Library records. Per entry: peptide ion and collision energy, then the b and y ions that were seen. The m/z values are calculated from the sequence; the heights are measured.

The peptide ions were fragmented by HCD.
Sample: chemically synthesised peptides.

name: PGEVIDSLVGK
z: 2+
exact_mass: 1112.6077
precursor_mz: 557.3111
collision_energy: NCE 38
mzs: [147.113, 155.081, 204.134, 284.124, 303.203, 383.193, 416.287, 496.277, 503.319, 611.304, 618.346, 698.336, 731.430, 830.498, 959.541, 1016.562]
intensities: [66, 83, 82, 100, 53, 49, 11, 10, 27, 8, 29, 7, 28, 19, 10, 33]
ann: ["y1", "b2", "y2", "b3", "y3", "b4", "y4", "b5", "y5", "b6", "y6", "b7", "y7", "y8", "y9", "y10"]

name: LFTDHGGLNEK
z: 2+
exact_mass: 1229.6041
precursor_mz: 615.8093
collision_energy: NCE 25
mzs: [147.113, 261.160, 276.155, 362.207, 377.696, 390.198, 435.209, 477.234, 478.235, 485.733, 503.282, 542.757, 559.267, 560.304, 614.293, 617.325, 671.315, 728.336, 754.384, 841.420, 869.411, 955.463, 970.459, 1084.506, 1117.527]
intensities: [18, 42, 8, 9, 16, 8, 11, 13, 3, 100, 2, 3, 73, 8, 16, 42, 5, 3, 29, 7, 16, 8, 51, 15, 4]
ann: ["y1", "b2", "y2", "b3", "y7^2", "y3", "y8^2", "b4", "b9^2", "y9^2", "y4", "b10^2", "y10^2", "y5", "b5", "y6", "b6", "b7", "y7", "b8", "y8", "b9", "y9", "b10", "y10"]

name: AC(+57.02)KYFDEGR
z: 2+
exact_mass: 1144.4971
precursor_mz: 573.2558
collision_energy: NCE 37
mzs: [175.119, 232.075, 232.140, 312.143, 360.170, 361.183, 457.722, 476.210, 486.200, 523.233, 537.737, 623.278, 786.342, 914.437, 1074.467]
intensities: [11, 22, 28, 1, 2, 61, 7, 17, 1, 8, 4, 58, 100, 42, 2]
ann: ["y1", "b2", "y2", "y5^2", "b3", "y3", "y7^2", "y4", "b8^2", "b4", "y8^2", "y5", "y6", "y7", "y8"]

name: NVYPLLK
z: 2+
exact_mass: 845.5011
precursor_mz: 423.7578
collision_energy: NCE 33
mzs: [147.113, 214.119, 235.670, 260.197, 317.202, 373.281, 377.182, 470.334, 587.319, 633.397, 732.465]
intensities: [29, 19, 6, 41, 4, 11, 4, 100, 2, 53, 4]
ann: ["y1", "b2", "y4^2", "y2", "y5^2", "y3", "b3", "y4", "b5", "y5", "y6"]

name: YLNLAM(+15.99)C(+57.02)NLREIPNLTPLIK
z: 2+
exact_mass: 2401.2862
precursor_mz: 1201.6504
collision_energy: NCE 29
mzs: [147.113, 260.197, 277.155, 373.281, 391.198, 470.334, 504.282, 571.381, 684.465, 697.831, 722.354, 754.373, 798.508, 859.921, 895.561, 914.495, 916.463, 950.013, 966.987, 1006.555, 1008.645, 1015.514, 1063.577, 1072.056, 1120.119, 1128.598, 1265.613, 1293.789, 1394.656, 1507.740, 1680.947, 1718.835, 1831.919, 1932.967]
intensities: [5, 16, 3, 2, 12, 100, 4, 16, 3, 7, 2, 3, 2, 3, 29, 2, 5, 2, 8, 4, 2, 4, 6, 2, 2, 4, 3, 2, 5, 35, 3, 3, 6, 19]
ann: ["y1", "y2", "b2", "y3", "b3", "y4", "b4", "y5", "y6", "b11^2", "b6", "b12^2", "y7", "b14^2", "y8", "y15^2", "b15^2", "y16^2", "b16^2", "y17^2", "y9", "b17^2", "y18^2", "b18^2", "y19^2", "b19^2", "b10", "y11", "b11", "b12", "y14", "b14", "b15", "b16"]

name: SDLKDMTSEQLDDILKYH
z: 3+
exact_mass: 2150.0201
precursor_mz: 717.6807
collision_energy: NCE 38
mzs: [156.077, 203.066, 316.150, 319.140, 337.205, 394.719, 444.245, 447.235, 452.232, 504.221, 508.774, 559.272, 560.319, 568.250, 673.403, 690.313, 731.365, 788.430, 791.360, 878.392, 903.457, 1007.435, 1016.541, 1135.494]
intensities: [100, 16, 11, 47, 1, 1, 4, 25, 2, 1, 1, 14, 17, 4, 6, 10, 2, 4, 4, 4, 8, 4, 4, 2]
ann: ["y1", "b2", "b3", "y2", "y5^2", "y6^2", "b4", "y3", "y7^2", "b9^2", "y8^2", "b5", "y4", "b10^2", "y5", "b6", "y12^2", "y6", "b7", "b8", "y7", "b9", "y8", "b10"]

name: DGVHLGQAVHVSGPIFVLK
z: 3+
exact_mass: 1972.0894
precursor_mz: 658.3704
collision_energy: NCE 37
mzs: [147.113, 173.056, 260.197, 272.124, 354.177, 359.265, 409.183, 506.334, 507.759, 522.267, 548.829, 557.294, 579.289, 600.810, 629.320, 677.847, 707.347, 716.471, 726.422, 734.389, 773.492, 778.384, 807.923, 851.494, 860.524, 877.453, 959.592, 1014.512, 1096.651, 1113.580]
intensities: [100, 5, 58, 4, 6, 22, 65, 18, 58, 42, 11, 17, 9, 15, 56, 29, 33, 8, 11, 49, 14, 63, 13, 7, 48, 65, 28, 13, 14, 7]
ann: ["y1", "b2", "y2", "b3", "b7^2", "y3", "b4", "y4", "b10^2", "b5", "y10^2", "b11^2", "b6", "b12^2", "b13^2", "b14^2", "b7", "y6", "y14^2", "b15^2", "y7", "b8", "b16^2", "y16^2", "y8", "b9", "y9", "b10", "y10", "b11"]